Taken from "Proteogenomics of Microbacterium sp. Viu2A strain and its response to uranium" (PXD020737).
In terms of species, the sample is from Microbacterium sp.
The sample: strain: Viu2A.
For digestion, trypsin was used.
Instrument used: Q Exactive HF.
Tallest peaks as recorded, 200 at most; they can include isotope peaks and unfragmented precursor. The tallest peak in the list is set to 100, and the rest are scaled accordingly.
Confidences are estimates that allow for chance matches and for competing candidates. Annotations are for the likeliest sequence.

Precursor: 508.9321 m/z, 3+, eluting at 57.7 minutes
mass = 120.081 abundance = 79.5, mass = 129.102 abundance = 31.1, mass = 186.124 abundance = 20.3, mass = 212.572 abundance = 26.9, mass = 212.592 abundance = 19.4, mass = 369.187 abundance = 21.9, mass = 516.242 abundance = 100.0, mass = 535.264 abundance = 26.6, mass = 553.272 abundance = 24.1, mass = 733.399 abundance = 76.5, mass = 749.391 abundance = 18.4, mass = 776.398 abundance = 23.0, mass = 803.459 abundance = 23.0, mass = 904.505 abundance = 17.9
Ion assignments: 120.081 [immonium F] | 369.187 [b_3] | 516.242 [y_4] | 535.264 [b_5-H2O] | 553.272 [b_5] | 749.391 [b_7] | 776.398 [y_6]
Candidate: RPDPSPVFLPERD (90%)
Formula: C68H105N19O21
Mass error: +0.8 ppm
Bonds covered: 4 of 12
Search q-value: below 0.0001
Precursor neutral mass: 1523.774 Da
Residues whose order the peaks leave open: R1-D3, P4-S5, P6-V7, F8-L9, P10-D13